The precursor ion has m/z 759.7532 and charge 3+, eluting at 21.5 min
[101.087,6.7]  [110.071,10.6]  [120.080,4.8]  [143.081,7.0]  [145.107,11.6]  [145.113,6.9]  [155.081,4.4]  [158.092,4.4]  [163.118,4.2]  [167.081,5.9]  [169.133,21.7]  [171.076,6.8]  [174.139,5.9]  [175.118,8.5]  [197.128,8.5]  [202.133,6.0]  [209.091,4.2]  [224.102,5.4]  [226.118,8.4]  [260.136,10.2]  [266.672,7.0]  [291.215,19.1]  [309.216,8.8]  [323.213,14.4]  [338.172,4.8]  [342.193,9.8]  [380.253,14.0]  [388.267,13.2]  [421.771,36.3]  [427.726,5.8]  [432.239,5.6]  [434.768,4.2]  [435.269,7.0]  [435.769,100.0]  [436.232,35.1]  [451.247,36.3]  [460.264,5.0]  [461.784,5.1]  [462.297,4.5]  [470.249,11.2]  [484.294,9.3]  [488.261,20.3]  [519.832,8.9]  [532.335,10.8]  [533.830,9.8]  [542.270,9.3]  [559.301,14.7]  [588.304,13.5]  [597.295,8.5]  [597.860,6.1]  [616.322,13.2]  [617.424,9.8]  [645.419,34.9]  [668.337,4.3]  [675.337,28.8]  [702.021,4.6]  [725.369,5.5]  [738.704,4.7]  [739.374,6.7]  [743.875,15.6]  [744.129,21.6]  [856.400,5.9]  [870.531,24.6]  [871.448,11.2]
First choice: [iTRAQ4plex]-DK[iTRAQ4plex]LPQPVQPDPVSHC[Carbamidomethyl]K[iTRAQ4plex]
Confidence: very strong
Mods: an iTRAQ 4-plex tag on the N-terminus, an iTRAQ 4-plex tag on K2, carbamidomethylation on C15 and an iTRAQ 4-plex tag on K16
Molecular formula: C92[13C]9H165N26[15N]3O28S
Intensity explained: 56%
Bond coverage: 12 of 15
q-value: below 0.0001
Source protein: Integrin beta-1 (ITGB1, P05556)
Position in protein: 677-692
Taxon: Homo sapiens
Fragment ions: 110.071 = imm. H | 169.133 = internal-PV-CO | 197.128 = internal-PV | 226.118 = internal-PQ | 260.136 = b1 | 266.672 = b2^2 | 291.215 = y1 | 323.213 = b3^2 | 338.172 = y4^2 | 435.769 = b5^2 | 436.232 = y6^2 | 451.247 = y2 | 484.294 = b6^2 | 532.335 = b2 | 533.830 = b7^2 | 542.270 = y8^2 | 588.304 = y3 | 597.295 = y9-H2O^2 | 597.860 = b8^2 | 617.424 = a3 | 645.419 = b3 | 675.337 = y4 | 870.531 = b5 | 871.448 = y6

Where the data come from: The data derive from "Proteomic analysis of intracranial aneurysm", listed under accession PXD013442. The sample was prepared from Homo sapiens. Recorded for this sample: material: brain vessel tissue; groups in itraq mix: control and three intracranial aneurysm subgroups (pooled). Protease: trypsin. How were the spectra acquired? On LTQ Orbitrap, using HCD.